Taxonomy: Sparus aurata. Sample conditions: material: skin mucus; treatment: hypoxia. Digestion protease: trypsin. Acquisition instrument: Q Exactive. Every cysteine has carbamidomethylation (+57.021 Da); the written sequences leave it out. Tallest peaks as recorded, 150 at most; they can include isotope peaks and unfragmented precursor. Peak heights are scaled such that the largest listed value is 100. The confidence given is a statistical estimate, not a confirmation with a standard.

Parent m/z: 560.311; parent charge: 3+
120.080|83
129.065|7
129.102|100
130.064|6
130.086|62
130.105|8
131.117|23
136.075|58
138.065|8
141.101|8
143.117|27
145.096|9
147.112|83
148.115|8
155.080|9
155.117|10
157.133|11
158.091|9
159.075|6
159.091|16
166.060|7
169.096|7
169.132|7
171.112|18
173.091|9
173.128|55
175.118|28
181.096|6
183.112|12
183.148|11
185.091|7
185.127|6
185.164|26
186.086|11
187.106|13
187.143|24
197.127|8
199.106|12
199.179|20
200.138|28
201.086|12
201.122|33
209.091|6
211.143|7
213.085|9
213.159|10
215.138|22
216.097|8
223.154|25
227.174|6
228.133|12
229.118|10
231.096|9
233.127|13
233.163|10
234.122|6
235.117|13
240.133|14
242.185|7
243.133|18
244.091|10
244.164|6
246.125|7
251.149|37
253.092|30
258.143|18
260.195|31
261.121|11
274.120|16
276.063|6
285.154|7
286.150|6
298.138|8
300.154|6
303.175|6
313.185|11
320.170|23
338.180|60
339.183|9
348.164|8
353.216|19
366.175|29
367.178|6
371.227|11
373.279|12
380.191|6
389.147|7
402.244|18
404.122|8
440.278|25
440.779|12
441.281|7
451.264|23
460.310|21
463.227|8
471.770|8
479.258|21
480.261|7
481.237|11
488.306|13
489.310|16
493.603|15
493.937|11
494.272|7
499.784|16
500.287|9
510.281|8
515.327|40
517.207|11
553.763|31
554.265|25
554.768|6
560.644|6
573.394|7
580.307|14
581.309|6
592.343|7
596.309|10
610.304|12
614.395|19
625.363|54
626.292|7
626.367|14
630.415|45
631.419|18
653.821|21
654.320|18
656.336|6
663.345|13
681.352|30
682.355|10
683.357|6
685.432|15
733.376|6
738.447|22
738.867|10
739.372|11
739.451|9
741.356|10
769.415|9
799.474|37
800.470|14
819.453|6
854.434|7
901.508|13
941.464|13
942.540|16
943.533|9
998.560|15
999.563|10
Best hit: SLHIETPYIHDILK
Match confidence: 0.99
Mods: none | Explained intensity: 43% | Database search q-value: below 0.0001 | From protein: UDP-glucose ceramide glucosyltransferase-like 1 (UGGT1, A0A671YMB6) | Location: 417-430 | Organism: Sparus aurata | Order taken from the database: S1-L2
Annotation: y1-H2O+ = 129.102, y1-NH3+ = 130.086, y1-H2O+ M+1 = 130.105, imm. Y = 136.075, y1+ = 147.112, y1+ M+1 = 148.115, a2+ = 173.128, b2-H2O+ = 183.112, y3++ = 187.143, b2+ = 201.122, y2-H2O+ = 242.185, y2+ = 260.195, y5++ = 313.185, b3-H2O+ = 320.170, b3+ = 338.180, b3+ M+1 = 339.183, internal IHD = 366.175, internal IHD M+1 = 367.178, y3+ = 373.279, internal HIE = 380.191, b4+ = 451.264, internal IHDI = 479.258, internal IHDI M+1 = 480.261, internal HIET = 481.237, y4+ = 488.306, y12+++ = 493.603, y12+++ M+1 = 493.937, y12+++ M+2 = 494.272, y8++ = 499.784, y8++ M+1 = 500.287, b5+ = 580.307, b5+ M+1 = 581.309, b10++ = 596.309, y5+ = 625.363, internal PYIHD = 626.292, y5+ M+1 = 626.367, b11++ = 653.821, b11++ M+1 = 654.320, b6-H2O+ = 663.345, b6+ = 681.352, b6+ M+1 = 682.355, b6+ M+2 = 683.357, y6+ = 738.447, internal PYIHDI = 739.372, y6+ M+1 = 739.451, y7+ = 901.508, b8+ = 941.464, y8+ = 998.560, y8+ M+1 = 999.563